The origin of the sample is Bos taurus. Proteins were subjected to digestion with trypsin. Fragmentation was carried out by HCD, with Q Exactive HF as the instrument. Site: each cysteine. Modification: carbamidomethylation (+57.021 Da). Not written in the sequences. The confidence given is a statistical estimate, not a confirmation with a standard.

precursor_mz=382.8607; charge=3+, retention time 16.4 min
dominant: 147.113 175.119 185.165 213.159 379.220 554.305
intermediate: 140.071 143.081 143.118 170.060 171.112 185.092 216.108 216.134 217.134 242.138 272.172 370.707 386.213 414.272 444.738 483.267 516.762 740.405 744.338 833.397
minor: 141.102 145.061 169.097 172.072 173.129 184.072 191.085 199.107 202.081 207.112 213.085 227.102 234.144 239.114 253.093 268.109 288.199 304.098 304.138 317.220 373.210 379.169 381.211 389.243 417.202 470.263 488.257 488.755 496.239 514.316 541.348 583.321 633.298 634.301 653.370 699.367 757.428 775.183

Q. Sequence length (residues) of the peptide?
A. The peptide is 11 residues long.

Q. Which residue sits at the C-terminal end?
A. The residue is arginine (R).

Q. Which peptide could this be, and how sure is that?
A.
* GGGSMPESLRR	confident, 99%

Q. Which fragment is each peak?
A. 172.072 is b3+; 175.119 is y1+; 184.072 is internal-GGS-H2O; 202.081 is internal-GGS; 370.707 is y6-NH3++; 379.220 is y6++; 444.738 is y7++; 488.257 is y8++; 514.316 is y4-NH3+; 516.762 is y9++; 583.321 is internal-PESLR; 740.405 is y6-NH3+; 757.428 is y6+
Further peaks fit a co-eluting peptide: IVAPPGGR, 2+, precursor 383.73. Ions: 213.159 is b2+; 386.213 is y4+; 483.267 is y5+; 554.305 is y6+; 653.370 is y7+